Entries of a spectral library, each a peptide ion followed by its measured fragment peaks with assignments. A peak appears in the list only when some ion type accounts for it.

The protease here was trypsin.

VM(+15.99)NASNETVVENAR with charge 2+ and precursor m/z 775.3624
(247.115,36%) b2
(361.156,19%) b3
(489.243,26%) y4
(588.312,31%) y5
(687.375,19%) y6
(788.429,37%) y7
(917.469,28%) y8
(1031.510,40%) y9
(1118.542,100%) y10
(1189.583,30%) y11
(1286.579,16%) b12-H2O
(1303.622,84%) y12
(1433.635,16%) y13-NH3
Posterior probability: 90%

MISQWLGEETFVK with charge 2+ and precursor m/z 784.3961
(120.081,8%) imm F
(159.092,11%) imm W
(217.137,100%) a2
(245.136,32%) b2
(300.168,3%) internal WL
(311.172,3%) internal ISQ-H2O
(329.183,3%) internal ISQ
(332.164,7%) b3
(393.249,8%) y3
(402.177,16%) internal SQW
(442.209,6%) b4-H2O
(460.222,5%) b4
(494.300,14%) y4
(515.261,7%) internal ISQW
(610.308,6%) y10-NH3++
(618.305,6%) a5
(623.344,12%) y5
(646.304,15%) b5
(710.361,3%) y12-NH3++
(752.384,10%) y6
(809.404,85%) y7
(922.488,61%) y8
(1108.568,59%) y9
(1219.599,8%) y10-NH3
(1236.634,6%) y10
(1305.653,5%) y11-H2O
(1323.657,50%) y11
Posterior probability: 99%

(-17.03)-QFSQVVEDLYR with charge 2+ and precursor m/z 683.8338
(120.080,71%) imm F
(136.075,94%) imm Y
(231.112,15%) a2
(328.128,12%) b3-H2O
(451.268,18%) y3
(456.189,21%) b4-H2O
(474.195,22%) b4
(566.296,20%) y4
(573.277,29%) b5
(695.338,55%) y5
(794.404,100%) y6
(893.478,53%) y7
Posterior probability: 99%

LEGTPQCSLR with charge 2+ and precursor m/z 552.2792
(215.139,38%) a2
(243.134,26%) b2
(300.155,9%) b3
(352.182,18%) y6++
(375.232,4%) y3
(422.210,6%) y8-H2O++
(478.245,8%) y4
(606.300,8%) y5
(703.356,100%) y6
(843.411,11%) y8-H2O
(861.426,84%) y8
(972.466,10%) y9-H2O
(990.466,21%) y9
Posterior probability: 99%

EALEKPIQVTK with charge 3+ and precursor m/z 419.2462
(102.055,20%) a1
(129.102,100%) y1-H2O
(230.150,4%) y2-H2O
(231.135,4%) y2-NH3
(248.160,19%) y2
(296.161,5%) b3-H2O
(339.205,13%) internal PIQ
(347.228,12%) y3
(458.263,14%) y4-NH3
(467.296,3%) internal KPIQ
(471.793,6%) y8++
(475.289,13%) y4
(588.376,8%) y5
(650.354,7%) b6-H2O
(668.399,9%) y6-NH3
(685.425,88%) y6
(763.435,5%) b7-H2O
(796.499,8%) y7-NH3
(813.521,9%) y7
(924.558,15%) y8-H2O
(942.560,4%) y8
(1055.652,13%) y9
Posterior probability: 99%

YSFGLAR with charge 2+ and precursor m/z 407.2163
(120.080,26%) imm F
(136.075,100%) imm Y
(171.113,1%) internal GL
(205.096,3%) internal FG
(223.108,25%) a2
(229.130,5%) y2-NH3
(233.092,2%) b2-H2O
(242.150,1%) internal GLA
(246.156,4%) y2
(251.103,10%) b2
(282.168,2%) y5++
(292.130,3%) internal SFG
(318.181,2%) internal FGL
(359.240,6%) y3
(399.235,3%) y4-NH3
(416.262,32%) y4
(546.302,3%) y5-NH3
(563.330,55%) y5
(632.350,6%) y6-H2O
(650.361,64%) y6
Posterior probability: 99%